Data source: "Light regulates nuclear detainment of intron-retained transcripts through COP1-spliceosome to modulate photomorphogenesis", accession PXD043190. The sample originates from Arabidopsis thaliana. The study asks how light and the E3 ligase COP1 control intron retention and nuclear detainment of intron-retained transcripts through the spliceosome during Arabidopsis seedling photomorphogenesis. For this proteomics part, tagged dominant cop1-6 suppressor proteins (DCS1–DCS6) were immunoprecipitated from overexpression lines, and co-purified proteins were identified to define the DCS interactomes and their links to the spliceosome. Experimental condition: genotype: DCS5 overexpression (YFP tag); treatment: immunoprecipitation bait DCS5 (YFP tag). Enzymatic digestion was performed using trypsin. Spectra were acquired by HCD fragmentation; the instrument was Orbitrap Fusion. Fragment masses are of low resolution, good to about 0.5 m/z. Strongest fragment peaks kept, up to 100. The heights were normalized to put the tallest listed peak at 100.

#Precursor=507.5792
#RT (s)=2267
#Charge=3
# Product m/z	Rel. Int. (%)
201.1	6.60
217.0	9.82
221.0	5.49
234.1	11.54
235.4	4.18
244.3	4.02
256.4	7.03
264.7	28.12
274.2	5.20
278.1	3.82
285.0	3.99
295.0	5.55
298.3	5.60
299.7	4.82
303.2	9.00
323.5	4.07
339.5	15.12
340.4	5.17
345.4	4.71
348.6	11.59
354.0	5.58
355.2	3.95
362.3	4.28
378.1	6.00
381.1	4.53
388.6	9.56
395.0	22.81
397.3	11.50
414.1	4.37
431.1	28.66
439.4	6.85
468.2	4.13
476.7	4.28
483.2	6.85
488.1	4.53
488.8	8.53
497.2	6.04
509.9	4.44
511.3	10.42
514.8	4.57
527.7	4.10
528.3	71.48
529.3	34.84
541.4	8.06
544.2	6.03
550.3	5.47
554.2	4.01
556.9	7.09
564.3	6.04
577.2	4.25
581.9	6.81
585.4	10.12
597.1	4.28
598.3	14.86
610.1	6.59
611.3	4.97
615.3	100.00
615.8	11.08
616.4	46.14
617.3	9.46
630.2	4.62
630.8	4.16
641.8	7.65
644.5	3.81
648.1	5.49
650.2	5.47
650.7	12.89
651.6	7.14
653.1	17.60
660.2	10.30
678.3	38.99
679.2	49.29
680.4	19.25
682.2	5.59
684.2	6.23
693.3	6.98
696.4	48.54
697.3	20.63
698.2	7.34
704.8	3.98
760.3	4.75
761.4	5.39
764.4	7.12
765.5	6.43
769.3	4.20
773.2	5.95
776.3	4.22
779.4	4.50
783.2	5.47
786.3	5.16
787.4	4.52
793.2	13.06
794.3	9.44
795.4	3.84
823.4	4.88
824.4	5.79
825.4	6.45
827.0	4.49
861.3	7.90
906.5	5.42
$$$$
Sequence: QEHWDPISPQQR
Probability correct: 99%
Modified residues: none; Theoretical neutral mass: 1519.7168 Da; Error: -0.7 ppm; Explained intensity: 44%; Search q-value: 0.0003; Observed mass: 1519.716 Da
Labelled peaks:
| m/z | ion |
|---|---|
| 303.2 | y2 |
| 431.1 | y3 |
| 528.3 | y4 |
| 264.7 | y4²⁺ |
| 615.3 | y5 |
| 825.4 | y7 |
| 395.0 | b3 |
| 696.4 | b5 |
| 348.6 | b5²⁺ |
| 793.2 | b6 |
| 397.3 | b6²⁺ |
| 678.3 | b5-H2O |
| 679.2 | b5-NH3 |
| 680.4 | b5-NH3 isotope |
| 697.3 | b5 isotope |